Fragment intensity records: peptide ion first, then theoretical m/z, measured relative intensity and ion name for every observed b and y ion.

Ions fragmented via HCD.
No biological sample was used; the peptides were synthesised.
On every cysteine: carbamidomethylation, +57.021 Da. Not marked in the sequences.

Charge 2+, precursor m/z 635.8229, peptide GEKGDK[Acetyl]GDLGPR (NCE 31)
[175.119, 2] (y1)
[187.071, 4] (b2)
[272.172, 3] (y2)
[315.166, 2] (b3)
[329.193, 11] (y3)
[372.188, 6] (b4)
[442.277, 47] (y4)
[487.215, 9] (b5)
[542.791, 87] (y10++)
[557.304, 3] (y5)
[607.312, 5] (y11++)
[614.326, 23] (y6)
[657.320, 7] (b6)
[714.342, 2] (b7)
[784.431, 28] (y7)
[829.369, 15] (b8)
[899.458, 17] (y8)
[942.453, 3] (b9)
[956.480, 100] (y9)
[999.474, 2] (b10)
[1084.575, 10] (y10)

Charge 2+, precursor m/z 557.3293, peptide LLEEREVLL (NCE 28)
[132.102, 19] (y1)
[227.175, 25] (b2)
[245.186, 27] (y2)
[356.218, 2] (b3)
[385.706, 8] (b6++)
[435.240, 15] (b7++)
[491.782, 5] (b8++)
[500.787, 1] (y8++)
[629.398, 4] (y5)
[641.362, 2] (b5)
[758.441, 16] (y6)
[770.404, 16] (b6)
[869.473, 99] (b7)
[887.483, 100] (y7)
[982.557, 41] (b8)
[1000.567, 20] (y8)

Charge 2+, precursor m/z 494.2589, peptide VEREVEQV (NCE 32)
[118.086, 16] (y1)
[229.118, 35] (b2)
[246.145, 5] (y2)
[257.635, 1] (b4++)
[307.169, 3] (b5++)
[371.690, 8] (b6++)
[380.203, 4] (y6++)
[385.219, 8] (b3)
[435.719, 2] (b7++)
[514.262, 26] (b4)
[613.330, 48] (b5)
[742.373, 100] (b6)
[759.400, 15] (y6)
[870.432, 34] (b7)
[888.442, 6] (y7)